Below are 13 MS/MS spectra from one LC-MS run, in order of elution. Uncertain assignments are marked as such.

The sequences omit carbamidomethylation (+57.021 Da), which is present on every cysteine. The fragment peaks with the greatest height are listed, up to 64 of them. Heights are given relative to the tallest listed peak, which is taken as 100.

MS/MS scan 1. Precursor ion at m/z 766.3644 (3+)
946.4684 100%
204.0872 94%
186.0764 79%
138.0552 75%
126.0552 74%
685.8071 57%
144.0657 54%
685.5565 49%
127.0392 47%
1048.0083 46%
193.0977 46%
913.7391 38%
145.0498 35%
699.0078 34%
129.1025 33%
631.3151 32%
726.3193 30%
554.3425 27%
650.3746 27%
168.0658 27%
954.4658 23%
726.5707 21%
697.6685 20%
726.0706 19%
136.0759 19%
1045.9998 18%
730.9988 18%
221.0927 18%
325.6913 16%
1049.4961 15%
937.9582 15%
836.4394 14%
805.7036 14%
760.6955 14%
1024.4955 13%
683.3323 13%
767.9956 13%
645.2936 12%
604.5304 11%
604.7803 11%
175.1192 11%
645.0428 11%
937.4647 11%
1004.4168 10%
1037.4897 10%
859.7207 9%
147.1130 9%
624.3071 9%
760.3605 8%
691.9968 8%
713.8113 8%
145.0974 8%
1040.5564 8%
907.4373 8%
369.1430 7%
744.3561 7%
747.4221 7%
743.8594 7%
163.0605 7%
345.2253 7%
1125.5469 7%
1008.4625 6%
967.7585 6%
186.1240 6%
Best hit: KSHSEGEGNTTEGEDGKPGKPR
P(correct): 60%
Identified fragments: 175.1192 [y1], 554.3425 [y5], 760.3605 [prec-H2O+++], 760.6955 [prec-NH3+++], 1040.5564 [y10]

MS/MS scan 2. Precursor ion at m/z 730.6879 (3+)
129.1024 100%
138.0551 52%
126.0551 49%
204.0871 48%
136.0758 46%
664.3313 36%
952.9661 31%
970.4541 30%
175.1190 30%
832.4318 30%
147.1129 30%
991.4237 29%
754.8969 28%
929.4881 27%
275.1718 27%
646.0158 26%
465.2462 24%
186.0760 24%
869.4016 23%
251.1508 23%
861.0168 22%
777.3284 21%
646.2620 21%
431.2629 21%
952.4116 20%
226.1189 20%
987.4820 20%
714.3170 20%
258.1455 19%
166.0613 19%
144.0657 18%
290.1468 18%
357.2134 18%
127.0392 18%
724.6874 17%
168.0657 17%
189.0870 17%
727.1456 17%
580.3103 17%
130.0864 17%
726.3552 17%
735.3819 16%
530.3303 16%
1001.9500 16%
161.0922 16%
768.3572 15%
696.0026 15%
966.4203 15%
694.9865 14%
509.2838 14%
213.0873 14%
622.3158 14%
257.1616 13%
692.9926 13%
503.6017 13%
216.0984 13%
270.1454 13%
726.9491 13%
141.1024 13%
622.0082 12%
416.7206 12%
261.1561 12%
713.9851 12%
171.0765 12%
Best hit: IHDSRPVSEATQTYETNNK
P(correct): 90%
Calculated mass: 2189.0349 Da; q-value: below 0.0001; Order not fixed by the main ion series: D3-Q12, Y14-N17
Identified fragments: 129.1024 [y1-H2O], 130.0864 [y1-NH3], 136.0758 [immonium Y], 147.1129 [y1], 251.1508 [b2], 261.1561 [y2], 692.9926 [y18+++], 724.6874 [prec-H2O+++], 768.3572 [y6], 869.4016 [y7], 970.4541 [y17++]

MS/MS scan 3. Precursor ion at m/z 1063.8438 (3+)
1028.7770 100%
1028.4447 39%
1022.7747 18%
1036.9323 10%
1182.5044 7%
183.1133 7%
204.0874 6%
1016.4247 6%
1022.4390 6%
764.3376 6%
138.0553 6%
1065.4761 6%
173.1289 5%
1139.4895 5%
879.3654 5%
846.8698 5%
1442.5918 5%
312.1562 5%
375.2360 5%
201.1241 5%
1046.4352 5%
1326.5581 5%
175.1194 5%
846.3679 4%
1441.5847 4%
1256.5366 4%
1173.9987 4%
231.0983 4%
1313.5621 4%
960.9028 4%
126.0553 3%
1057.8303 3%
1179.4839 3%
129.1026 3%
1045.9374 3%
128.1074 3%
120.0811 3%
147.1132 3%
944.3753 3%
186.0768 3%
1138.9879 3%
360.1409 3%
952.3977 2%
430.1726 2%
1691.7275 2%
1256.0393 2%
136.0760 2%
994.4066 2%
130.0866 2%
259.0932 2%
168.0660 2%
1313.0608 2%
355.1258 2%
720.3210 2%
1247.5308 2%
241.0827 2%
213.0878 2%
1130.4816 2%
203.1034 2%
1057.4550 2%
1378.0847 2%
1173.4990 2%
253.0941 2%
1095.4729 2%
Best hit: EYHDQAAEIHGQAVNAAEDHSWQAVDAVK
P(correct): 60%
Identified fragments: 129.1026 [y1-H2O], 130.0866 [y1-NH3], 136.0760 [immonium Y], 147.1132 [y1], 430.1726 [b3], 944.3753 [b8], 1016.4247 [b19-H2O++], 1057.4550 [b9], 1057.8303 [prec-H2O+++]

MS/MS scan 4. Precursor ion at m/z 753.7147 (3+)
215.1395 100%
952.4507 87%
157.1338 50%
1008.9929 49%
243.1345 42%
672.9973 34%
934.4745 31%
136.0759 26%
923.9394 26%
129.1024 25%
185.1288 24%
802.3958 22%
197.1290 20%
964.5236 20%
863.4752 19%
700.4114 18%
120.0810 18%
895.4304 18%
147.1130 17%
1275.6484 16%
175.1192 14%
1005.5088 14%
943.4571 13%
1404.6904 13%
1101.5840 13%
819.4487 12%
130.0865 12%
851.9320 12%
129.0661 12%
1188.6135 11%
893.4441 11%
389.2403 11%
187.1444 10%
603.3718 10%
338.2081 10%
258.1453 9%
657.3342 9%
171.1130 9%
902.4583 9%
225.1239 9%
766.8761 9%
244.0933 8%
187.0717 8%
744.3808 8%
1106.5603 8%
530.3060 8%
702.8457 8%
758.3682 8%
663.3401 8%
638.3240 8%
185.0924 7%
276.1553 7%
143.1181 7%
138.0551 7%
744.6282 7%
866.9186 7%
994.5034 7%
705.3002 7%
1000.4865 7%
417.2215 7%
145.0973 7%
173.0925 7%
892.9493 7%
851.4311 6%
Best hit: EILGGGEAQESSHTYGLLNQR
P(correct): 99%
Calculated mass: 2258.0927 Da; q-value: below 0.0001; Order not fixed by the main ion series: E1-I2, G16-L17, N19-Q20
Identified fragments: 136.0759 [immonium Y], 143.1181 [LG-CO internal], 171.1130 [LG internal], 175.1192 [y1], 187.0717 [GE internal], 215.1395 [a2], 225.1239 [b2-H2O], 243.1345 [b2], 244.0933 [GGE internal], 338.2081 [b3-H2O], 417.2215 [y3], 530.3060 [y4], 638.3240 [y11++], 672.9973 [y19+++], 700.4114 [y6], 702.8457 [y12++], 758.3682 [y13-NH3++], 766.8761 [y13++], 802.3958 [y14++], 863.4752 [y7], 866.9186 [y15++], 895.4304 [y16++], 923.9394 [y17++], 952.4507 [y18++], 964.5236 [y8], 1000.4865 [y19-NH3++], 1008.9929 [y19++], 1101.5840 [y9], 1188.6135 [y10], 1275.6484 [y11], 1404.6904 [y12]
Probable second peptide in the scan: AIITINEHLHQTNSETTTADSETILEK (4+, m/z 753.14): 147.1130 [y1], 185.1288 [b2], 276.1553 [y2], 389.2403 [y3], 603.3718 [y5], 819.4487 [y7], 934.4745 [y8], 1005.5088 [y9], 1106.5603 [y10]

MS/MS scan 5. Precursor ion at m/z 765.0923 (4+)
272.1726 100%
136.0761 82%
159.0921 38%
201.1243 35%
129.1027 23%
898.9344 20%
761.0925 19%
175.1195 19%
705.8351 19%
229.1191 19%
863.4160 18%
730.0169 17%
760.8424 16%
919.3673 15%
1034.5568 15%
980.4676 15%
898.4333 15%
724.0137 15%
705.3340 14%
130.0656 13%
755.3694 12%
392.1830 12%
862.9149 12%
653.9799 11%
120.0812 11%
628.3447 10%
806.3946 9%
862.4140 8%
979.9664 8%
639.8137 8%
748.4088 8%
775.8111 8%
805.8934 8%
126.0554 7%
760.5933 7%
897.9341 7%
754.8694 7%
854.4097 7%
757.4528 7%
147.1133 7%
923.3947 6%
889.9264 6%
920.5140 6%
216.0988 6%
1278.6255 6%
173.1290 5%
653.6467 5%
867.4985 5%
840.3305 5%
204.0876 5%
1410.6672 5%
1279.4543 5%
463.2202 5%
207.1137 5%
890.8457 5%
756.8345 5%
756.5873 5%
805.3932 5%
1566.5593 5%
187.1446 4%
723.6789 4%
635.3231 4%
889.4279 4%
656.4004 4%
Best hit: KATLELTYNWGTESDDSSYHNGNSDPR
P(correct): 90%
Calculated mass: 3056.3384 Da; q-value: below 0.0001; Source protein: Lactoylglutathione lyase (101743580, A0A8R2ANI6); Taxon: Bombyx mori; Order not fixed by the main ion series: K1-L6, G11-T12, S14-D25
Identified fragments: 136.0761 [immonium Y], 159.0921 [immonium W], 175.1195 [y1], 272.1726 [y2], 656.4004 [b6], 757.4528 [b7], 760.5933 [prec-H2O++++], 760.8424 [prec-NH3++++], 761.0925 [prec-NH3++++ 13C], 775.8111 [y14++], 840.3305 [y15++], 919.3673 [y17++], 920.5140 [b8], 1034.5568 [b9]

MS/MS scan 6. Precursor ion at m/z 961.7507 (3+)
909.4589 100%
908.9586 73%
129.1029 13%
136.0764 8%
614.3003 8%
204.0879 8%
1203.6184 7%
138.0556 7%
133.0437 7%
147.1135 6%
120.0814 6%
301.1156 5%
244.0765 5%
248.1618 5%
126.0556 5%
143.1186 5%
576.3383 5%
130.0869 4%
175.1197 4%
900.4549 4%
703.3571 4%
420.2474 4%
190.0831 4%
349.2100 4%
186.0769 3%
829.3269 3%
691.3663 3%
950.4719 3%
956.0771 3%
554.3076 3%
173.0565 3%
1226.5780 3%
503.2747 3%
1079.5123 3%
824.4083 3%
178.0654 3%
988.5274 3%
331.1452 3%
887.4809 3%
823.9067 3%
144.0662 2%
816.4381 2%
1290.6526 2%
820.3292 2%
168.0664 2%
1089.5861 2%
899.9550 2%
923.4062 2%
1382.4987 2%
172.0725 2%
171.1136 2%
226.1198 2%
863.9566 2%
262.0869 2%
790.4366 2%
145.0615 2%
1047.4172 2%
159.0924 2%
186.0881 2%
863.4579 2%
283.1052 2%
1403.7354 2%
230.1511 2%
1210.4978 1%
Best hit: DGQYEDDRQCDKFFECVDGVATTK
P(correct): 99%
Calculated mass: 2882.2123 Da; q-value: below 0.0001; Source protein: Chitin-binding type-2 domain-containing protein (101739926, A0A8R2AIH9); Taxon: Bombyx mori; Order not fixed by the main ion series: Y4-D11, K12-F13, G19-V20
Identified fragments: 120.0814 [immonium F], 129.1029 [y1-H2O], 130.0869 [y1-NH3], 133.0437 [immonium C(cam)], 136.0764 [immonium Y], 145.0615 [a2], 147.1135 [y1], 173.0565 [b2], 230.1511 [y2-H2O], 248.1618 [y2], 283.1052 [b3-H2O], 301.1156 [b3], 349.2100 [y3], 420.2474 [y4], 576.3383 [y6], 691.3663 [y7], 790.4366 [y8], 820.3292 [b13-H2O++], 923.4062 [y23+++], 950.4719 [y9], 956.0771 [prec-NH3+++], 1079.5123 [y10], 1226.5780 [y11], 1382.4987 [b11]

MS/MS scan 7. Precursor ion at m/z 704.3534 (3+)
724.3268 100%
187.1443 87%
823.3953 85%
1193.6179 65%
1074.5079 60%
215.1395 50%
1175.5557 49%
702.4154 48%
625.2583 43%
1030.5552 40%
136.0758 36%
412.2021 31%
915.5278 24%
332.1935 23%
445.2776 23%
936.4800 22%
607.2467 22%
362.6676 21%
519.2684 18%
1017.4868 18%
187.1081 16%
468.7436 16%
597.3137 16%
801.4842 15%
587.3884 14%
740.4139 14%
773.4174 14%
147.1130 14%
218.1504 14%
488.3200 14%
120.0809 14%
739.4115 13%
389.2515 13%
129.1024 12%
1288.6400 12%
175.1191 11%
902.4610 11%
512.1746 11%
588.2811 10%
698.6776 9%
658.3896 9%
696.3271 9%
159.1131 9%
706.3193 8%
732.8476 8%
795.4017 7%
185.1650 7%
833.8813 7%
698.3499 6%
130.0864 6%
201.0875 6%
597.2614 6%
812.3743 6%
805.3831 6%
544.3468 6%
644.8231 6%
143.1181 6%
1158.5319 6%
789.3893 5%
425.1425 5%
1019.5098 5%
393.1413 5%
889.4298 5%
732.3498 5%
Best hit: HGDDSIVVITGDEDNVLNAK
P(correct): 99%
Calculated mass: 2110.0178 Da; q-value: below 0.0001; Source protein: K Homology domain-containing protein (A0A8R2QUL6); Taxon: Bombyx mori; Order not fixed by the main ion series: H1-D4
Identified fragments: 129.1024 [y1-H2O], 130.0864 [y1-NH3], 147.1130 [y1], 218.1504 [y2], 332.1935 [y3], 362.6676 [b7++], 412.2021 [b8++], 425.1425 [b4], 445.2776 [y4], 468.7436 [b9++], 512.1746 [b5], 519.2684 [b10++], 544.3468 [y5], 588.2811 [y11++], 597.2614 [a6], 607.2467 [b6-H2O], 625.2583 [b6], 644.8231 [y12++], 658.3896 [y6], 696.3271 [a7], 698.3499 [prec-H2O+++], 698.6776 [prec-NH3+++], 706.3193 [b7-H2O], 724.3268 [b7], 773.4174 [y7], 795.4017 [a8], 805.3831 [b8-H2O], 823.3953 [b8], 833.8813 [b16++], 902.4610 [y8], 936.4800 [b9], 1017.4868 [y9], 1019.5098 [b10-H2O], 1074.5079 [y10], 1158.5319 [y11-NH3], 1175.5557 [y11], 1288.6400 [y12]
Probable second peptide in the scan: TLYDNVDVVTIR (2+, m/z 704.38): 175.1191 [y1], 215.1395 [b2], 389.2515 [y3], 488.3200 [y4], 587.3884 [y5], 702.4154 [y6], 801.4842 [y7], 915.5278 [y8], 1030.5552 [y9], 1193.6179 [y10]

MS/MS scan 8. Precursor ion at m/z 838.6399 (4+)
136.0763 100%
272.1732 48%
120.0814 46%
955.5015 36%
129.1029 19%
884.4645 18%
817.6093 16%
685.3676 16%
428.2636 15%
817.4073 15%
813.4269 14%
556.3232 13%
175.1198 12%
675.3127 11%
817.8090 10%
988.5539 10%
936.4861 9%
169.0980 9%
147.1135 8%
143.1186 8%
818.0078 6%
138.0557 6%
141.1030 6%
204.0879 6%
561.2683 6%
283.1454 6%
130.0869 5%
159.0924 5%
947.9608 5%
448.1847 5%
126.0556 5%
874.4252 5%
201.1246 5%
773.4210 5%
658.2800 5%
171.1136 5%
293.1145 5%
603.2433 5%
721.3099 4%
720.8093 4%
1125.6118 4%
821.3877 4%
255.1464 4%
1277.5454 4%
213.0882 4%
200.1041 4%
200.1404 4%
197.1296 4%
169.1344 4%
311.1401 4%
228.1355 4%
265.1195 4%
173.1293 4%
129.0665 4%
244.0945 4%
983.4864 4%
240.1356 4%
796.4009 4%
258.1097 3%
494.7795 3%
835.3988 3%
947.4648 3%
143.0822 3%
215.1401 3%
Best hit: FGNEINPDGSYTYFYETNNGIAAQEQGVPR
P(correct): 90%
Calculated mass: 3350.5116 Da; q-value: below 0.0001; Source protein: Larval cuticle protein LCP-22 (LCP22, O02388); Taxon: Bombyx mori; Order not fixed by the main ion series: F1-E4, P7-Y13, F14-N19, G20-I21, G27-V28
Identified fragments: 120.0814 [immonium F], 136.0763 [immonium Y], 143.0822 [AA internal], 143.1186 [GI-CO internal], 169.1344 [VP-CO internal], 171.1136 [GI internal], 175.1198 [y1], 197.1296 [VP internal], 200.1041 [AQ internal], 200.1404 [IN-CO internal], 213.0882 [PD internal], 228.1355 [IN internal], 244.0945 [NE internal], 255.1464 [y2-NH3], 258.1097 [QE internal], 265.1195 [YT internal], 272.1732 [y2], 283.1454 [YF-CO internal], 293.1145 [YE internal], 311.1401 [YF internal], 428.2636 [y4], 448.1847 [b4], 556.3232 [y5], 561.2683 [b5], 675.3127 [b6], 685.3676 [y6], 796.4009 [y7-NH3], 813.4269 [y7], 884.4645 [y8], 947.4648 [y17++], 947.9608 [y17++ 13C], 955.5015 [y9], 1125.6118 [y11], 1277.5454 [b12-H2O]

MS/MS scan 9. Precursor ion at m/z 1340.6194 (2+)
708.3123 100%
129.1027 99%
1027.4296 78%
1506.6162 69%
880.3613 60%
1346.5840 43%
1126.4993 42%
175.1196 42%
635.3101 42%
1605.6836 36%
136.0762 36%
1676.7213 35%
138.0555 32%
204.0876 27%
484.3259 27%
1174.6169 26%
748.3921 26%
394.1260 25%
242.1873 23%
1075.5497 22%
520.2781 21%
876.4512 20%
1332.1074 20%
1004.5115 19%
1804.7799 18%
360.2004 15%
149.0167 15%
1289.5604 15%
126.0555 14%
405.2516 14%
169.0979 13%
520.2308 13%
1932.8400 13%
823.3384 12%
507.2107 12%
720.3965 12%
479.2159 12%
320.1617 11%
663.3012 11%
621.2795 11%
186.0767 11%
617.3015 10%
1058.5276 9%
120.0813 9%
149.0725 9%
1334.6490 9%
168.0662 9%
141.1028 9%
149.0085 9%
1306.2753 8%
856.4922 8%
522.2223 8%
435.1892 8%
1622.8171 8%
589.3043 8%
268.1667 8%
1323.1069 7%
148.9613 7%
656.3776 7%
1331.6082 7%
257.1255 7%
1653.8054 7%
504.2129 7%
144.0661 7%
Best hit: IKYDDIQQAVCGYVFGDSTCGQR
P(correct): 99%
Calculated mass: 2679.2057 Da; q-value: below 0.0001; Order not fixed by the main ion series: I1-K2, G21-Q22
Identified fragments: 120.0813 [immonium F], 136.0762 [immonium Y], 175.1196 [y1], 242.1873 [b2], 257.1255 [QQ internal], 320.1617 [GYV internal], 360.2004 [y3], 394.1260 [YDD internal], 405.2516 [b3], 507.2107 [YDDI internal], 520.2308 [y4], 520.2781 [b4], 522.2223 [KYDD internal], 617.3015 [b5-H2O], 621.2795 [y5], 635.3101 [b5], 708.3123 [y6], 720.3965 [a6], 748.3921 [b6], 823.3384 [y7], 876.4512 [b7], 880.3613 [y8], 1004.5115 [b8], 1027.4296 [y9], 1058.5276 [b9-NH3], 1075.5497 [b9], 1126.4993 [y10], 1174.6169 [b10], 1289.5604 [y11], 1331.6082 [prec-H2O++], 1332.1074 [prec-NH3++], 1334.6490 [b11], 1346.5840 [y12], 1506.6162 [y13], 1605.6836 [y14], 1653.8054 [b14], 1676.7213 [y15], 1804.7799 [y16], 1932.8400 [y17]

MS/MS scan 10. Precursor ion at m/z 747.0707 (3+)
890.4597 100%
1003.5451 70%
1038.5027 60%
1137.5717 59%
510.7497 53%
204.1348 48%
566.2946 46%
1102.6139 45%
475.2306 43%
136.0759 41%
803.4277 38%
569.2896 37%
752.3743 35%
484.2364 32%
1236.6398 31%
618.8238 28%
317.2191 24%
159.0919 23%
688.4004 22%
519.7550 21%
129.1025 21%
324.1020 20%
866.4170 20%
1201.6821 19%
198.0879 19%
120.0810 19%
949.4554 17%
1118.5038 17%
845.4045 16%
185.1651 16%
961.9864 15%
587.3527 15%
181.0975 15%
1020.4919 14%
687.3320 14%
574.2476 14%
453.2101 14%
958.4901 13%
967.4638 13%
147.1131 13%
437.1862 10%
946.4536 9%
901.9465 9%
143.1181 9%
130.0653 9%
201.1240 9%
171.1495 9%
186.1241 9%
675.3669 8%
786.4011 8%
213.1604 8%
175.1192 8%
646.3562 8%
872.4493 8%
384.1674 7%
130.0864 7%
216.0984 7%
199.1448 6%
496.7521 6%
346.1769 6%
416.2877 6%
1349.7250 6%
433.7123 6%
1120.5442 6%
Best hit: HSDILWNTAVVISDTGNVIGK
P(correct): 99%
Calculated mass: 2238.1644 Da; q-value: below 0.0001; Source protein: Beta-ureidopropionase (100329149, D2Y5R5); Taxon: Bombyx mori; Order not fixed by the main ion series: H1-I4, G16-N17
Identified fragments: 129.1025 [y1-H2O], 130.0864 [y1-NH3], 147.1131 [y1], 159.0919 [immonium W], 171.1495 [VV-CO internal], 185.1651 [VI-CO internal], 186.1241 [y2-H2O], 198.0879 [NT-H2O internal], 199.1448 [VV internal], 201.1240 [IS internal], 204.1348 [y2], 213.1604 [VI internal], 216.0984 [NT internal], 317.2191 [y3], 416.2877 [y4], 433.7123 [b7++], 453.2101 [b4], 475.2306 [b8-H2O++], 484.2364 [b8++], 510.7497 [b9-H2O++], 519.7550 [b9++], 566.2946 [b5], 569.2896 [b10++], 587.3527 [y6], 618.8238 [b11++], 675.3669 [b12++], 688.4004 [y7], 752.3743 [b6], 786.4011 [y8-NH3], 803.4277 [y8], 866.4170 [b7], 872.4493 [y9-H2O], 890.4597 [y9], 949.4554 [b8-H2O], 961.9864 [b18++], 967.4638 [b8], 1003.5451 [y10], 1020.4919 [b9-H2O], 1038.5027 [b9], 1102.6139 [y11], 1120.5442 [b10-NH3], 1137.5717 [b10], 1201.6821 [y12], 1236.6398 [b11], 1349.7250 [b12]

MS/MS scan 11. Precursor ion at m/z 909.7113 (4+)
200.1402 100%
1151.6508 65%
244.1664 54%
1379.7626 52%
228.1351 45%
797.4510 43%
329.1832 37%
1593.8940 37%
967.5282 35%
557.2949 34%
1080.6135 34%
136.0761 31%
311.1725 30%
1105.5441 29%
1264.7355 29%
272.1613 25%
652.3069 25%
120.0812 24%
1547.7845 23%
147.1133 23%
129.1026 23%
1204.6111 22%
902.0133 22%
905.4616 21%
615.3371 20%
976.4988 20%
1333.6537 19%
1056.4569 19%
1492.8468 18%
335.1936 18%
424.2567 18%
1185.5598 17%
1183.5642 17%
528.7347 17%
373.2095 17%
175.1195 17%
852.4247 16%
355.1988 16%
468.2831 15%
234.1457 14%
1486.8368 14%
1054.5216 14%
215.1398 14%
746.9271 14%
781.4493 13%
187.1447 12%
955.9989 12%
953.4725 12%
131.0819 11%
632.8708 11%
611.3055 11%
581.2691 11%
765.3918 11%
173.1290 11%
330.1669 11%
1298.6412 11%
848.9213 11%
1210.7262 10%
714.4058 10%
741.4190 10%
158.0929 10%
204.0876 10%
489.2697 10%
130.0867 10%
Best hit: TVDNYHQLDVLVNNAGVLESGTIETTSLAQYDR
P(correct): 90%
Calculated mass: 3634.7751 Da; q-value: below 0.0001; Source protein: Short-chain dehydrogenease/reductase 2 (692845, Q2F651); Taxon: Bombyx mori; Order not fixed by the main ion series: T1-V10, V12-A15, G16-I23, Q30-D32
Identified fragments: 136.0761 [immonium Y], 158.0929 [y1-NH3], 173.1290 [a2], 175.1195 [y1], 581.2691 [y4], 652.3069 [y5], 765.3918 [y6], 848.9213 [b15++], 852.4247 [y7], 953.4725 [y8], 1054.5216 [y9], 1183.5642 [y10], 1185.5598 [b10], 1298.6412 [b11], 1333.6537 [b25-NH3++]

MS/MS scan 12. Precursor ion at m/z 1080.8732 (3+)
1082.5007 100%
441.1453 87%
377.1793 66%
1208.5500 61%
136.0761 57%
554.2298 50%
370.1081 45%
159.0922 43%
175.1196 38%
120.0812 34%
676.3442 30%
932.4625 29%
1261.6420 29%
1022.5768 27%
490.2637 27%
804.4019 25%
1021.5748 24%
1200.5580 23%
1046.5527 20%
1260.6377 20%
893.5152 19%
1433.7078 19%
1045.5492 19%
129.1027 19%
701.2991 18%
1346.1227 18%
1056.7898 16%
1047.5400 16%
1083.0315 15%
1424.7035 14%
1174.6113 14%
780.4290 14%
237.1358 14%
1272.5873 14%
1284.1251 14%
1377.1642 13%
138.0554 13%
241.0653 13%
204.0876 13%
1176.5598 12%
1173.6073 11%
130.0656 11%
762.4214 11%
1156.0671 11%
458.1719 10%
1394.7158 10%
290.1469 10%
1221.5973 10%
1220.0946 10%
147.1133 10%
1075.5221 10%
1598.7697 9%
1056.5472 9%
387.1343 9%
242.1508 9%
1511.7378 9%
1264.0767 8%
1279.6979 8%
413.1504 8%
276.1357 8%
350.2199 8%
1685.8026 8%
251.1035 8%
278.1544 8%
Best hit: VHLETSLLQWADYSSSYSQLQQWISDR
P(correct): 99%
Calculated mass: 3239.5524 Da; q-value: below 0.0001; Order not fixed by the main ion series: V1-H2, E4-L7, W10-Y17
Identified fragments: 136.0761 [immonium Y], 159.0922 [immonium W], 175.1196 [y1], 237.1358 [b2], 290.1469 [y2], 350.2199 [b3], 377.1793 [y3], 490.2637 [y4], 676.3442 [y5], 762.4214 [b7-H2O], 780.4290 [b7], 804.4019 [y6], 893.5152 [b8], 932.4625 [y7], 1021.5748 [b9], 1022.5768 [b9 13C], 1045.5492 [y8], 1046.5527 [y8 13C], 1173.6073 [y9], 1174.6113 [y9 13C], 1260.6377 [y10], 1261.6420 [y10 13C]

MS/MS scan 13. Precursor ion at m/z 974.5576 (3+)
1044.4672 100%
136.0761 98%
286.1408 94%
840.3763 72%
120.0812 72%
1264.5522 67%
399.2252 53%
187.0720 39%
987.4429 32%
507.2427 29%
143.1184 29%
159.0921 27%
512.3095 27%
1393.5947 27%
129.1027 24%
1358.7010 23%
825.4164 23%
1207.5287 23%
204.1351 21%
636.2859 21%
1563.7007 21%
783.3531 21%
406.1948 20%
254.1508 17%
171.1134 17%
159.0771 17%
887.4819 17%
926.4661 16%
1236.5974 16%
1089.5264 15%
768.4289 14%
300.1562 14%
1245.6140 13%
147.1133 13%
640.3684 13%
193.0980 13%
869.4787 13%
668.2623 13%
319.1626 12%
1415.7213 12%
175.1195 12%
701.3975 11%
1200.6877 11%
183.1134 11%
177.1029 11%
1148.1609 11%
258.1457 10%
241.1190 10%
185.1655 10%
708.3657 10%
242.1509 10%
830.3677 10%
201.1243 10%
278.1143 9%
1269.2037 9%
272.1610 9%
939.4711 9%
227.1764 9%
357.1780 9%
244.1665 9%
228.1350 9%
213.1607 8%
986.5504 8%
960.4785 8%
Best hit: LSALNESGQLIVFHLVTLVWGGDAILR
P(correct): 90%
Calculated mass: 2920.6175 Da; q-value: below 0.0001; Source protein: TLC domain-containing protein (101745731, A0A8R1WMH4); Taxon: Bombyx mori; Order not fixed by the main ion series: L1-S2, N5-V16, T17-L18, G21-L26
Identified fragments: 120.0812 [immonium F], 159.0921 [immonium W], 175.1195 [y1], 183.1134 [b2-H2O], 201.1243 [b2], 244.1665 [a3], 254.1508 [b3-H2O], 272.1610 [b3], 701.3975 [y7], 869.4787 [y8-H2O], 887.4819 [y8], 986.5504 [y9], 1200.6877 [y11], 1269.2037 [y23++]

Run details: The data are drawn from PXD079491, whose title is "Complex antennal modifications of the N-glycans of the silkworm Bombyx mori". Material from Bombyx mori was analysed. Silkworm proteins, HILIC-enriched and trypsin-digested in solution (or gel bands in-gel digested), run on an Ultimate 3000 nano-HPLC with PepMap precolumn and a Q Exactive HF by LC-MS/MS. Sample details: extract: HILIC glycopeptide enrichment, trypsin in-solution digest. Protease used: trypsin. Tandem mass spectra were obtained on Q Exactive HF by means of HCD fragmentation.